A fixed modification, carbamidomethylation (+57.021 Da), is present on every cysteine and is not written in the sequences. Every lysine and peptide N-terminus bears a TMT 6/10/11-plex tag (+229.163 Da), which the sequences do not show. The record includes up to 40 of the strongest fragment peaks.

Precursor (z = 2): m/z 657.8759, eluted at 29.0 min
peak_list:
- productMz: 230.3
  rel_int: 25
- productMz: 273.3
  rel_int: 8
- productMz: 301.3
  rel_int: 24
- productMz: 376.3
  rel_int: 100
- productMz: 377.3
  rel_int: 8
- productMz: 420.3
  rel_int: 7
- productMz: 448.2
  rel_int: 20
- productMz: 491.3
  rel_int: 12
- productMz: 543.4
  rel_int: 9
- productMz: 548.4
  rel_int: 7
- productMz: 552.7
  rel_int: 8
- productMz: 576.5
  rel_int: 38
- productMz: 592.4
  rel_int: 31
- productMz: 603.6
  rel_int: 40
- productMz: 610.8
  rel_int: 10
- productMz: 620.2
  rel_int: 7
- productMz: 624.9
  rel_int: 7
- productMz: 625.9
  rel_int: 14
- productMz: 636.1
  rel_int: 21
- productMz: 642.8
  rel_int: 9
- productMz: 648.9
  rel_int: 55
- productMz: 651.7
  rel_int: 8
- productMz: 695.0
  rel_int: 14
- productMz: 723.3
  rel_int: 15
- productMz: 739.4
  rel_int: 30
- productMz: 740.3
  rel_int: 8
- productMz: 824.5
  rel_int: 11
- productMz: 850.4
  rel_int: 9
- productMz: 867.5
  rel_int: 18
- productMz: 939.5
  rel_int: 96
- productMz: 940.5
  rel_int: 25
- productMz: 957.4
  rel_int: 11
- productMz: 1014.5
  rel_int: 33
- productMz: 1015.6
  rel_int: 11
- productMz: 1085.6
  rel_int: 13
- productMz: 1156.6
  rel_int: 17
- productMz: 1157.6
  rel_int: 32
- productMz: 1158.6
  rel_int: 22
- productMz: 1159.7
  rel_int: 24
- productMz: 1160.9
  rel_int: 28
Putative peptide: AFQFTDK [confident, 99%]
Modifications: only the fixed ones | Formula: C56[13C]8H97N11[15N]2O16 | Calculated mass: 1313.7385 Da | Precursor mass error: -1.0 ppm | Share of listed intensity explained: 64% | Cleavages seen: 6 of 6 | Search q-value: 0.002 | Protein: Peroxiredoxin-1 (PRDX1, Q06830) | Location: 162-168 | Residues the ladder does not order: none
Matched peaks: 273.3 is a1, 301.3 is b1, 376.3 is y1, 377.3 is y1 iso1, 420.3 is a2, 448.2 is b2, 491.3 is y2, 548.4 is a3, 576.5 is b3, 592.4 is y3, 648.9 is precursor-H2O++, 723.3 is b4, 739.4 is y4, 740.3 is y4 iso1, 824.5 is b5, 850.4 is y5-NH3, 867.5 is y5, 939.5 is b6, 940.5 is b6 iso1, 1014.5 is y6, 1015.6 is y6 iso1

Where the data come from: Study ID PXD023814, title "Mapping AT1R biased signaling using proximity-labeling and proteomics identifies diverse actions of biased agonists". Organism(s): Homo sapiens. The sample: material: cells (streptavidin-enriched proximity-labeled proteins); genotype: doxycycline-inducible AT1R-APEX overexpression; extract: biotin-streptavidin enrichment; method: TMT multiplexed labeling, Orbitrap. The digesting enzyme was trypsin. Tandem mass spectra were obtained by CID. Fragments were measured at unit resolution, so match them within 0.5 m/z.